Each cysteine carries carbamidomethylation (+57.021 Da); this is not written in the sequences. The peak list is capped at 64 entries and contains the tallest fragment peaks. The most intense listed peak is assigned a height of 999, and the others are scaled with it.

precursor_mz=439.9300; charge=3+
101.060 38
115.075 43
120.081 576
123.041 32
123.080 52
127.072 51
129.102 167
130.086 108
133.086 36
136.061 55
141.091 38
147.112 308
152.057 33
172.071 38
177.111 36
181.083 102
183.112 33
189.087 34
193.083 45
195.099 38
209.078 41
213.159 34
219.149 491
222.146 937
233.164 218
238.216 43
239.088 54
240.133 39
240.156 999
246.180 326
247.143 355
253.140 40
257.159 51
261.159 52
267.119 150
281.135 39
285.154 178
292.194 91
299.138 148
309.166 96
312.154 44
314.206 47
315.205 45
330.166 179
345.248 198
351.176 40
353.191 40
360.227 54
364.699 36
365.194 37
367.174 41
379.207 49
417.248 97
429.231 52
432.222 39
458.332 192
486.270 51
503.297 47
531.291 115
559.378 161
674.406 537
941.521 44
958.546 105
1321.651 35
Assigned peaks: 147.112 (y(1)); 246.180 (y(2)); 345.248 (y(3)); 458.332 (y(4)); 559.378 (y(5)); 674.406 (y(6)); 958.546 (y(9)); 247.143 (b(2)); 360.227 (b(3)); 417.248 (b(4)); 531.291 (b(5)); 129.102 (y(1)-H2O); 130.086 (y(1)-NH3); 941.521 (y(9)-NH3); 219.149 (a(2)); 503.297 (a(5)); 172.071 (internal-GN); 213.159 (internal-LV); 233.164 (internal-FI-CO); 261.159 (internal-FI); 285.154 (internal-IGN); 312.154 (internal-LN(deam)T-H2O); 314.206 (internal-TLV); 330.166 (internal-LN(deam)T); 429.231 (internal-N(deam)TLV); 432.222 (internal-FIGN); 120.081 (immonium F)
Plausible peptides:
1. VFIGNLN(deam)TLVVK (near certain)
Calculated mass: 1316.7704 Da
Backbone bonds with an ion: 10 of 11

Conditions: The sample analysed here came from Homo sapiens. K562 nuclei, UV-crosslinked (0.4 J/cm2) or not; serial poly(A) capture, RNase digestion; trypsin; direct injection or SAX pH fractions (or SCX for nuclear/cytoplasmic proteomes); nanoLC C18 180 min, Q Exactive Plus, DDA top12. Sample conditions: strain: K562; material: nuclei; treatment: UV crosslinking; dose: 0.4 J/cm2 UVC; extract: serial poly(A) RNA interactome capture; method: nanoLC-MS/MS Q Exactive Plus, data-dependent; fraction: strong anion exchange pH 11. The digesting enzyme was trypsin. Fragmentation type: HCD.